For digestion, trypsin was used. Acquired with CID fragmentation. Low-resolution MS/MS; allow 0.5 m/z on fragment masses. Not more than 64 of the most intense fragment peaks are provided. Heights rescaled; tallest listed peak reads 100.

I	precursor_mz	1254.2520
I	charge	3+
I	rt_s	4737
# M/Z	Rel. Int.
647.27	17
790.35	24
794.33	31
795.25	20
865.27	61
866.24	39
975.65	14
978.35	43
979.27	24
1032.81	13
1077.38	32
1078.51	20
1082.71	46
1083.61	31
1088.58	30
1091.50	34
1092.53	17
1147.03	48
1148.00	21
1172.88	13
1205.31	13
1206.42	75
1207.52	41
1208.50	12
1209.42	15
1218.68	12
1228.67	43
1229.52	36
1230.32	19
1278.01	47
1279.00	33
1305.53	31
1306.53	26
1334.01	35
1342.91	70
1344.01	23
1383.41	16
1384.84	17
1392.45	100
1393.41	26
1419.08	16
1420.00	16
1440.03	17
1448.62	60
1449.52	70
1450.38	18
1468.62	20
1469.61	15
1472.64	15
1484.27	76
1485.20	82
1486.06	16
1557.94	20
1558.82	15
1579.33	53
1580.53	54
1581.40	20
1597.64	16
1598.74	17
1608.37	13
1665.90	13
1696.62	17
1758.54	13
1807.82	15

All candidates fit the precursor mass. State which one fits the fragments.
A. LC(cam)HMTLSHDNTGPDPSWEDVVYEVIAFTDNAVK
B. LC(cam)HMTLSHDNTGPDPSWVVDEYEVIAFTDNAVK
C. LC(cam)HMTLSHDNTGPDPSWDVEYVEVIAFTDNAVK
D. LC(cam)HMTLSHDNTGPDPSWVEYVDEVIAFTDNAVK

C, i.e. LC(cam)HMTLSHDNTGPDPSWDVEYVEVIAFTDNAVK. Matched b and y ion counts: 24 for A, 22 for B, 30 for C and 22 for D.

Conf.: high
Peaks accounted for: 647.27 (y6), 794.33 (y7), 865.27 (y8), 978.35 (y9), 1077.38 (y10), 1206.42 (y11), 1305.53 (y12), 1468.62 (y13), 1597.64 (y14), 1696.62 (y15), 1091.50 (y19^2+), 1209.42 (b10), 1579.33 (b14), 790.35 (b14^2+), 975.65 (b17^2+), 1032.81 (b18^2+), 1082.71 (b19^2+), 1147.03 (b20^2+), 1228.67 (b21^2+), 1278.01 (b22^2+), 1342.91 (b23^2+), 1392.45 (b24^2+), 1448.62 (b25^2+), 1484.27 (b26^2+), 1557.94 (b27^2+), 1608.37 (b28^2+), 1665.90 (b29^2+), 1758.54 (b31^2+), 1807.82 (b32^2+), 795.25 (y7 isotope), 866.24 (y8 isotope), 979.27 (y9 isotope), 1078.51 (y10 isotope), 1207.52 (y11 isotope), 1306.53 (y12 isotope), 1469.61 (y13 isotope)